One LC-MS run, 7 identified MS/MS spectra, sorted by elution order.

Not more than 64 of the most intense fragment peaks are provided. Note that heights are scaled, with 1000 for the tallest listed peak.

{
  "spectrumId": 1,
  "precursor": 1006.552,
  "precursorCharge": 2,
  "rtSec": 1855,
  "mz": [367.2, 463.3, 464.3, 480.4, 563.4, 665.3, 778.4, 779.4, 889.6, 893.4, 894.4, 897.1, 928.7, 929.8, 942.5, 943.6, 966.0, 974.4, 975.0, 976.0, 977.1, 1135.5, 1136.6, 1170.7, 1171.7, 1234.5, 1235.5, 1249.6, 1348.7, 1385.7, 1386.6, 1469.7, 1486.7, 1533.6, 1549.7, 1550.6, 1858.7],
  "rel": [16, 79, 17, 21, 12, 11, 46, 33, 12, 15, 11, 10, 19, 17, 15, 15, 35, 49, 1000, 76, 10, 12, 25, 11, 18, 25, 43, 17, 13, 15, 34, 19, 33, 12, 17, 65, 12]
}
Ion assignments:
- b1, 367.2
- y2, 463.3
- y2+i, 464.3
- b2, 480.4
- y4, 665.3
- y5, 778.4
- b8, 1234.5
Leading candidate: (tmt)-HLM(ox)HLELDISDSK(tmt)
Posterior probability: 90%
Modified residues: a TMT 6/10/11-plex tag on the N-terminus, oxidation on M3 and a TMT 6/10/11-plex tag on K13
Molecular formula: C82[13C]8H148N20[15N]2O27S
Calculated monoisotopic mass: 2011.0814 Da
Backbone bonds with an ion: 5 of 12
Neutral mass: 2011.089 Da

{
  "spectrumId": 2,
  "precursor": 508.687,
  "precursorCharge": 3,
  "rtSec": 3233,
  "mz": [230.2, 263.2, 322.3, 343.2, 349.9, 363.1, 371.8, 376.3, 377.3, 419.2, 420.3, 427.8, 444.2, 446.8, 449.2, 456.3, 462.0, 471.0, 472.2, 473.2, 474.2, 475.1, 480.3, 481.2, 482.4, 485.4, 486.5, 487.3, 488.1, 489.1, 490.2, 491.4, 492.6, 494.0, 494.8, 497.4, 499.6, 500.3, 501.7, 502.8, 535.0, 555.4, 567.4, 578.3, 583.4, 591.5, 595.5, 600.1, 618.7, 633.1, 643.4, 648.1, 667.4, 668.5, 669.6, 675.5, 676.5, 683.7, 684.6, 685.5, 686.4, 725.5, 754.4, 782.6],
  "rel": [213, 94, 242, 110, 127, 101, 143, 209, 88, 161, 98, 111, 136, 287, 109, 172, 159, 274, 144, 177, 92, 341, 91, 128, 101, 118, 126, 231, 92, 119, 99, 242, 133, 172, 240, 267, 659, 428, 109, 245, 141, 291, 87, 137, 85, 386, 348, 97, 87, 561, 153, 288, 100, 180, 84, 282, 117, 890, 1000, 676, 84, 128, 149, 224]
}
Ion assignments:
- b1, 343.2
- y4^2, 371.8
- b2, 456.3
- y6^2, 485.4
- y7^2, 535.0
- b3, 555.4
- y8^2, 591.5
- b4, 668.5
- b4+i, 669.6
- b8^2, 675.5
- b5, 782.6
Leading candidate: (tmt)-LLVLNPIK(tmt)R
Posterior probability: 99%
Modified residues: a TMT 6/10/11-plex tag on the N-terminus and a TMT 6/10/11-plex tag on K8
Molecular formula: C66[13C]8H132N16[15N]2O15
Calculated monoisotopic mass: 1523.0329 Da
Backbone bonds with an ion: 6 of 8
Neutral mass: 1523.039 Da

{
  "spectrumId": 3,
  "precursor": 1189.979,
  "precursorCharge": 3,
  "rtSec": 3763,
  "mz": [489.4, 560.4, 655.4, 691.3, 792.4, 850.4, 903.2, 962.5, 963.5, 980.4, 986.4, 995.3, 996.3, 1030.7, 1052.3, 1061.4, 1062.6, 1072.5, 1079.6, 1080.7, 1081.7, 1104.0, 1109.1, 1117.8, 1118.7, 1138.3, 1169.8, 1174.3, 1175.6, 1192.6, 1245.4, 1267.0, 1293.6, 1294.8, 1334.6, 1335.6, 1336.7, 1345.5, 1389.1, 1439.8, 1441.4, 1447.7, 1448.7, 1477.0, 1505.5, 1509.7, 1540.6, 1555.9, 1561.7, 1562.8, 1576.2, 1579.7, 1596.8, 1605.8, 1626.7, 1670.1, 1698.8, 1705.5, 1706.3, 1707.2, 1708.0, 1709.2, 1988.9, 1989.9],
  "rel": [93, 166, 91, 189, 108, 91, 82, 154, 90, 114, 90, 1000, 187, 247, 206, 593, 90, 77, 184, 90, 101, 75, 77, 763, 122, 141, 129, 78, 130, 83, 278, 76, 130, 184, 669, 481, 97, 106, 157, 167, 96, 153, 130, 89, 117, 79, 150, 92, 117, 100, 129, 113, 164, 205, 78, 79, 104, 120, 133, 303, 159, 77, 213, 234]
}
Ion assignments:
- b3, 489.4
- b4, 560.4
- b5, 691.3
- b6, 792.4
- y8, 850.4
- y15^2, 903.2
- b8-H2O, 962.5
- b8-H2O+i, 963.5
- b8, 980.4
- y17^2, 995.3
- y18^2, 1030.7
- b17-H2O^2, 1052.3
- b17^2 or b9-H2O, 1061.4
- b9, 1079.6
- b9+i, 1080.7
- b18^2, 1117.8
- y20^2, 1138.3
- b10, 1192.6
- y22^2, 1245.4
- b21^2, 1267.0
- b11, 1293.6
- y23^2, 1294.8
- y13, 1334.6
- y13+i, 1335.6
- y24^2, 1345.5
- y25^2, 1389.1
- b24^2, 1441.4
- y14, 1447.7
- y14+i, 1448.7
- b25^2, 1477.0
- b26^2, 1505.5
- y28^2, 1540.6
- b27^2, 1555.9
- y29^2, 1576.2
- b14, 1579.7
- b28-NH3^2 or b28-H2O^2, 1596.8
- b28^2, 1605.8
- y30^2, 1626.7
Leading candidate: (tmt)-STAAMTSTVLTNTAPSK(tmt)LPSNSVYAGTVPSR
Posterior probability: 99%
Modified residues: a TMT 6/10/11-plex tag on the N-terminus and a TMT 6/10/11-plex tag on K17
Molecular formula: C148[13C]8H261N39[15N]2O51S
Calculated monoisotopic mass: 3566.9020 Da
Backbone bonds with an ion: 23 of 30
Neutral mass: 3566.915 Da

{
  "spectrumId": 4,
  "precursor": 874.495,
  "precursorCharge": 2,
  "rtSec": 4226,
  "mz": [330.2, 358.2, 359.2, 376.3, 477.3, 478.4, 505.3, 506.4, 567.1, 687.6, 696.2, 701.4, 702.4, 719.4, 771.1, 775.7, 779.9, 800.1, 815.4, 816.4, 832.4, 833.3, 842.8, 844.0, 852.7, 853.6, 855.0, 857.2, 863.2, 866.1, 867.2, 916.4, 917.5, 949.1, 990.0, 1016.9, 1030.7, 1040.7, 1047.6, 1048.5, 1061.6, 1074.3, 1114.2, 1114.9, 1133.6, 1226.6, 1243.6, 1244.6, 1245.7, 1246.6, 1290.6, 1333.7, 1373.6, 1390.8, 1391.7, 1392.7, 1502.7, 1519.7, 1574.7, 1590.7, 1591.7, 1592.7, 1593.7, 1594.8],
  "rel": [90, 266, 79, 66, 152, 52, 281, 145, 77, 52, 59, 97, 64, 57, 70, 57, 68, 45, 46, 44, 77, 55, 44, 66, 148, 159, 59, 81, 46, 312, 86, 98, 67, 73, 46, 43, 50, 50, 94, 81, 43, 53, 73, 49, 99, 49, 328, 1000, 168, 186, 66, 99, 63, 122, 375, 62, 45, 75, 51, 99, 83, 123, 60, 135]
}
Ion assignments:
- a1, 330.2
- b1, 358.2
- b1+i, 359.2
- a2, 477.3
- b2, 505.3
- b4, 701.4
- b5, 832.4
- y8 or b6-NH3, 916.4
- y9, 1047.6
- b7, 1061.6
- y11-NH3, 1226.6
- y11, 1243.6
- b9, 1245.7
- y12, 1390.8
Leading candidate: (tmt)-QFPVMTQAISQIR
Posterior probability: 99%
Modified residues: a TMT 6/10/11-plex tag on the N-terminus
Molecular formula: C75[13C]4H131N20[15N]O21S
Calculated monoisotopic mass: 1746.9654 Da
Backbone bonds with an ion: 6 of 12
Neutral mass: 1746.975 Da

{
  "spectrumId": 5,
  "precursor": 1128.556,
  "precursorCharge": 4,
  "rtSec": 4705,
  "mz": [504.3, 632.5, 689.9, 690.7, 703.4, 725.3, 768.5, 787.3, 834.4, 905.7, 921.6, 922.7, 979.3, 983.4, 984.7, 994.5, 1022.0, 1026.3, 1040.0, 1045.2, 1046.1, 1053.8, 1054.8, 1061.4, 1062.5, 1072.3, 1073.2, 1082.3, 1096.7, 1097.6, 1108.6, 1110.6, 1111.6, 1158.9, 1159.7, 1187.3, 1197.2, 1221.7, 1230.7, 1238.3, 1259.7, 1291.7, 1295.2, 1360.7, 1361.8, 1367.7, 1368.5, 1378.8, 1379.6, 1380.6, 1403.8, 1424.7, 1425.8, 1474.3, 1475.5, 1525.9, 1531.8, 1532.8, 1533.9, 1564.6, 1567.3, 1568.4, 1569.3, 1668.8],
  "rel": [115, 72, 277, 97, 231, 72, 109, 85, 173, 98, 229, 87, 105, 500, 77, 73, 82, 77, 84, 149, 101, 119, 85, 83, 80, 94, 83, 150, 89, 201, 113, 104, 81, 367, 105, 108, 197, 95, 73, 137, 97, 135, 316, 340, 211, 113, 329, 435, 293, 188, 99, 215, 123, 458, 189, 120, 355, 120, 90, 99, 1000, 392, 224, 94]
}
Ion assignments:
- y2, 504.3
- y3, 632.5
- y11^2, 689.9
- y4, 703.4
- y12^2, 725.3
- y5, 834.4
- y6, 905.7
- b13^2, 921.6
- b14^2, 979.3
- y17^2, 1026.3
- b18^2, 1187.3
- b19-H2O^2, 1221.7
- b19^2, 1230.7
- b20^2, 1295.2
- b21^2, 1360.7
- y11, 1378.8
- y11+i, 1379.6
- b22^2, 1424.7
- b23^2, 1474.3
- b24^2, 1531.8
- y13, 1564.6
- b25^2, 1567.3
Leading candidate: (tmt)-VDTGVILEEGELK(tmt)DDGEDSEMQVDAPSDSSAMAQQK(tmt)
Posterior probability: 90%
Modified residues: a TMT 6/10/11-plex tag on the N-terminus, a TMT 6/10/11-plex tag on K13 and a TMT 6/10/11-plex tag on K36
Molecular formula: C179[13C]12H311N44[15N]3O73S2
Calculated monoisotopic mass: 4510.1823 Da
Backbone bonds with an ion: 15 of 35
Neutral mass: 4510.195 Da

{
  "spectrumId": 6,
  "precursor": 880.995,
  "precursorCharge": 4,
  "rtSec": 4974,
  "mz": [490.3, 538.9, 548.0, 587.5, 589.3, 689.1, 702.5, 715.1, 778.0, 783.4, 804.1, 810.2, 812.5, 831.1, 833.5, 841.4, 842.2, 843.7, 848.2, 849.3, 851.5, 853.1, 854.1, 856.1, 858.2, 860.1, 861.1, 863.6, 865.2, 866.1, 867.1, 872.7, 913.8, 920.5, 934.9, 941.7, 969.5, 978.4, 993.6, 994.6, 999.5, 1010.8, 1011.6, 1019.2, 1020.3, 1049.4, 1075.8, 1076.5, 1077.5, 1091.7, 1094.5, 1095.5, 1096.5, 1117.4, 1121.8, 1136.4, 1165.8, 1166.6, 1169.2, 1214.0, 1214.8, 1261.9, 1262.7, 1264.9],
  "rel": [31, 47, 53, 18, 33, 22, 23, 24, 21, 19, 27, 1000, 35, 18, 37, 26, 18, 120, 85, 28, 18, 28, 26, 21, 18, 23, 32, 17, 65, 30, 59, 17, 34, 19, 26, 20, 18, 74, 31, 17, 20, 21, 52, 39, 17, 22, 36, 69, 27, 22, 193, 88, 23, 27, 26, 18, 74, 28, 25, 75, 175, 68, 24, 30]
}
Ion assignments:
- y2, 490.3
- y3, 589.3
- y21^3, 810.2
- y22^3, 843.7
- b7, 993.6
- b7+i, 994.6
- y7, 999.5
- y17^2, 1019.2
- b8-H2O, 1076.5
- b8-H2O+i, 1077.5
- b8, 1094.5
- b8+i, 1095.5
- y20^2, 1165.8
- b22^2, 1261.9
- y22^2, 1264.9
Leading candidate: (tmt)-HMPTSPITPPPVPGERPPSSMVPSILVNK(tmt)
Posterior probability: 90%
Modified residues: a TMT 6/10/11-plex tag on the N-terminus and a TMT 6/10/11-plex tag on K29
Molecular formula: C153[13C]8H264N38[15N]2O43S2
Calculated monoisotopic mass: 3519.9351 Da
Backbone bonds with an ion: 7 of 28
Neutral mass: 3519.951 Da

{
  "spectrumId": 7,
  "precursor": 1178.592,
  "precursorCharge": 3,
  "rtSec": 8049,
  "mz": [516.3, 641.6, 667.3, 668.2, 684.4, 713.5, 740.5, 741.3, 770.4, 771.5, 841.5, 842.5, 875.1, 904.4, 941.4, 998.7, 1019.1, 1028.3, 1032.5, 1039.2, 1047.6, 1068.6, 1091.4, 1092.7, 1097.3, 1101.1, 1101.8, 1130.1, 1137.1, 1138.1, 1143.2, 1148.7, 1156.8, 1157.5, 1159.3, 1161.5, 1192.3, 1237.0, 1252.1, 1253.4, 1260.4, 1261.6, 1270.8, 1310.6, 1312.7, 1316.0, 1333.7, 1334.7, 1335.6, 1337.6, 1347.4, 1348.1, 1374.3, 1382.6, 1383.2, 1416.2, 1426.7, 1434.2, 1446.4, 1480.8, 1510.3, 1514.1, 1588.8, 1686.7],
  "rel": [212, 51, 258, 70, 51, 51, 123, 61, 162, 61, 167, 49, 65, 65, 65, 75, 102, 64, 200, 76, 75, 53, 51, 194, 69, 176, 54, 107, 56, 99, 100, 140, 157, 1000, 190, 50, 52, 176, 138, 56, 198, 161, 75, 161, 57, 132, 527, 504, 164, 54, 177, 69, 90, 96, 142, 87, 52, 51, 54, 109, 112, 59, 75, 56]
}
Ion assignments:
- b3, 516.3
- b5-NH3 or y14^2, 667.3
- b5, 684.4
- y7, 713.5
- y8, 770.4
- y8+i, 771.5
- y9, 841.5
- y9+i, 842.5
- b7, 904.4
- b8, 1032.5
- y11, 1068.6
- b17^2, 1101.1
- y22^2, 1138.1
- y23^2, 1252.1
- b9, 1260.4
- b9+i, 1261.6
- y24^2, 1316.0
- y14, 1333.7
- y14+i, 1334.7
- b22^2, 1347.4
- b23^2, 1382.6
- b11-H2O, 1426.7
- y15, 1480.8
Leading candidate: (tmt)-NTAPAGYQC(nem)PSC(nem)NGPIFPPANLAGPVASALR
Posterior probability: 90%
Modified residues: a TMT 6/10/11-plex tag on the N-terminus, N-ethylmaleimide on C9 and N-ethylmaleimide on C12
Molecular formula: C154[13C]4H242N41[15N]O46S2
Calculated monoisotopic mass: 3532.7434 Da
Backbone bonds with an ion: 11 of 30
Neutral mass: 3532.754 Da

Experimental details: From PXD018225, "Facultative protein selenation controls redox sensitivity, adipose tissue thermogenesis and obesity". Sample from Mus musculus. The study developed a mass spectrometric method to detect selenium incorporated into proteins in place of sulfur, focusing on thermogenic adipose tissue in mice. It examined facultative selenocysteine incorporation at cysteine sites such as UCP1 C253 and the effect of dietary selenium supplementation. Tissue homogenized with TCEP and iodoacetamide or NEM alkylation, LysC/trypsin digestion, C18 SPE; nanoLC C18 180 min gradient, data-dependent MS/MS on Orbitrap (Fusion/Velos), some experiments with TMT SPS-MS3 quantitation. Digest: trypsin. Acquired on LTQ Orbitrap Velos with CID. MS2 resolution: low (0.5 m/z tolerance).